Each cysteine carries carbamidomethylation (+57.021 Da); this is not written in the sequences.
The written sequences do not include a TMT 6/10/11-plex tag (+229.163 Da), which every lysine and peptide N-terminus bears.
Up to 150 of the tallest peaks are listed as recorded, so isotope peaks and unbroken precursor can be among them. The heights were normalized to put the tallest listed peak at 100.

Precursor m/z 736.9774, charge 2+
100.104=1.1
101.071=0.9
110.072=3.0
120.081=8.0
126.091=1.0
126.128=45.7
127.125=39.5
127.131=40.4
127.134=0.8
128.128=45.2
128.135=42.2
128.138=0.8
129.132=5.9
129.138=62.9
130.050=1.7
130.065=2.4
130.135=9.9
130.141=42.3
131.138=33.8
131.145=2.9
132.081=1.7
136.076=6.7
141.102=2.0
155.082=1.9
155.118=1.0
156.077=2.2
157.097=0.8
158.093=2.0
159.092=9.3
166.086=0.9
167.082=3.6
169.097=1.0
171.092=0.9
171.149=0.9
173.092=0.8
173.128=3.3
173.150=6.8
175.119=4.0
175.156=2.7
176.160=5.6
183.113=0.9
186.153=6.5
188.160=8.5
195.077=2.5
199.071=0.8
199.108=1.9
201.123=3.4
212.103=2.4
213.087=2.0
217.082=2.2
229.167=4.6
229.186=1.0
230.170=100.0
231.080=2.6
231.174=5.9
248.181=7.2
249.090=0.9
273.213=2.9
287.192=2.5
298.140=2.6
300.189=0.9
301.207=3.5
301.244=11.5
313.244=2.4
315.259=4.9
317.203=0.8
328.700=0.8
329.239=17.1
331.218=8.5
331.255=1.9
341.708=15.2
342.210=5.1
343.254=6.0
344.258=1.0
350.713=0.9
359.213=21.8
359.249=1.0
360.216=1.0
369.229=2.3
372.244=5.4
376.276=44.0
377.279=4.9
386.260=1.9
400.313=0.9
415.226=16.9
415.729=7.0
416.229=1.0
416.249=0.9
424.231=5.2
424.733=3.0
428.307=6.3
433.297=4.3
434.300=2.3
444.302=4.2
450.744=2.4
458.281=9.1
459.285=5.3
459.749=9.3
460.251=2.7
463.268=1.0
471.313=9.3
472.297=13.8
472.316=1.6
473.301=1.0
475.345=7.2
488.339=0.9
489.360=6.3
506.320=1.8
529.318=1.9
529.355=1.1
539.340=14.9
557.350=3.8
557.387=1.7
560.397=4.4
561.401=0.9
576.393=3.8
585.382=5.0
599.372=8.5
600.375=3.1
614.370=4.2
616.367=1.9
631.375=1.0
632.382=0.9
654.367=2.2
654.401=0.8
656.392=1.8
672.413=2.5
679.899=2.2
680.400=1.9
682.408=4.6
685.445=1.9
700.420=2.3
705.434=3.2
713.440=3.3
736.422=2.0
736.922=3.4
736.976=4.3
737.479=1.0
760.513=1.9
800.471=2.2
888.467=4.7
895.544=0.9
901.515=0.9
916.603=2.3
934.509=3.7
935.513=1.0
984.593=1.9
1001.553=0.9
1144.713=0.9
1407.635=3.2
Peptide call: VVEGVSLALK
Confidence: 0.99
Other possibilities: n/a
Formula: C62[13C]8H123N13[15N]2O18
Calculated monoisotopic mass: 1471.9380 Da
Error: +1.6 ppm
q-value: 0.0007
Precursor neutral mass: 1471.940 Da
Order not fixed by the main ion series: none
Peaks accounted for: tag reporter 126.128 | tag reporter 127.125 | tag reporter 127.131 | tag reporter 127.134 | tag reporter 128.128 | tag reporter 128.135 | tag reporter 128.138 | tag reporter 129.132 | tag reporter 129.138 | tag reporter 130.135 | tag reporter 130.141 | tag reporter 131.138 | tag reporter 131.145 | cleaved tag 230.170 | cleaved tag 13C 231.174 | internal VSL 300.189 | a1+ 301.244 | b1+ 329.239 | y1-NH3+ 359.249 | y5-NH3++ 372.244 | y1+ 376.276 | y1+ 13C 377.279 | a2+ 400.313 | b2+ 428.307 | y2+ 489.360 | a3+ 529.355 | b3-H2O+ 539.340 | b3+ 557.350 | y3+ 560.397 | y3+ 13C 561.401 | b4+ 614.370 | a5+ 685.445 | b5+ 713.440 | prec++ 736.976 | prec++ 13C 737.479 | y5+ 760.513 | b6+ 800.471 | b7-H2O+ 895.544 | y7+ 916.603 | b8+ 984.593 | y9+ 1144.713

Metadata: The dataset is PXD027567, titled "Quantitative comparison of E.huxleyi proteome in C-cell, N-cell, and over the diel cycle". Taxonomy: Emiliania huxleyi. The sample was digested using trypsin. Instrument and fragmentation method: Q Exactive HF, HCD.